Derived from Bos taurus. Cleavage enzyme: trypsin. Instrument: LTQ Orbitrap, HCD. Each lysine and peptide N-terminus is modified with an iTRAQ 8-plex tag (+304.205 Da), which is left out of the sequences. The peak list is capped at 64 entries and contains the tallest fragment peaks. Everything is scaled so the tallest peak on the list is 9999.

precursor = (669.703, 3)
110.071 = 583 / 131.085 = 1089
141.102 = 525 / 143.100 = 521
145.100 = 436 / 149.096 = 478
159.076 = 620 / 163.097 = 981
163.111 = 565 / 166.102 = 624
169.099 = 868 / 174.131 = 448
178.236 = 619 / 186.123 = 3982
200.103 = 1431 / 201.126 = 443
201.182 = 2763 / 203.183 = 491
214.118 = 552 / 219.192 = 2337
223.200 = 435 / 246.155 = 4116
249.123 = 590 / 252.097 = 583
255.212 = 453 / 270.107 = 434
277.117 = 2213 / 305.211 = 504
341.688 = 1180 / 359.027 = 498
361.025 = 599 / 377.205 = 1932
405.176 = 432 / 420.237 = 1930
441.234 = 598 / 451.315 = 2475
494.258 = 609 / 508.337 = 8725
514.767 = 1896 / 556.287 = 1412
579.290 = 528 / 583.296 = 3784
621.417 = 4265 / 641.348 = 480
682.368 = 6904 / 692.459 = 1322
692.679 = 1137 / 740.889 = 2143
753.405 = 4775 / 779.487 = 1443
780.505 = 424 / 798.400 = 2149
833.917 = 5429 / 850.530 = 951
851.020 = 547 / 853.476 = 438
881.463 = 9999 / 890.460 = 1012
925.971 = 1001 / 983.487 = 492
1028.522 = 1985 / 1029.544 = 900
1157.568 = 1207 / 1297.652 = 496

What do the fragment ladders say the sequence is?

The neutral mass of the precursor (m/z 669.703, 3+) is 2006.087 Da.

With water plus a proton (19.018) as the starting point, the y ladder from the C-terminus reads:
y1 451.315: +432.297 = K(+304.21)
y2 508.337: +57.022 = G
y3 621.417: +113.080 = L/I
y4 692.459: +71.042 = A
y5 779.487: +87.028 = S
y6 850.530: +71.043 = A
Final y -> MH+: 1156.56 = an open gap

b series, reading in from the N-terminus, initial value a proton (1.007):
b1 420.237: +419.230 = D with the terminal +304.21
b2 583.296: +163.059 = Y
b3 682.368: +99.072 = V
b4 753.405: +71.037 = A
b5 881.463: +128.058 = Q
b6 1028.522: +147.059 = F
b7 1157.568: +129.046 = E

The match is the peptide DYVAQFEASALGK. Its calculated mass is 2006.093 Da. The ladders do not distinguish L from I.

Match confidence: near certain, 99%
Matched peaks: 159.076 (internal-AS), 200.103 (internal-AQ), 246.155 (y2-NH3^2), 249.123 (internal-FE-CO), 277.117 (internal-FE), 305.211 (cleaved tag), 405.176 (internal-QFE), 420.237 (b1), 451.315 (y1), 508.337 (y2), 583.296 (b2), 621.417 (y3), 682.368 (b3), 692.459 (y4), 753.405 (b4), 779.487 (y5), 850.530 (y6), 881.463 (b5), 1028.522 (b6), 1157.568 (b7)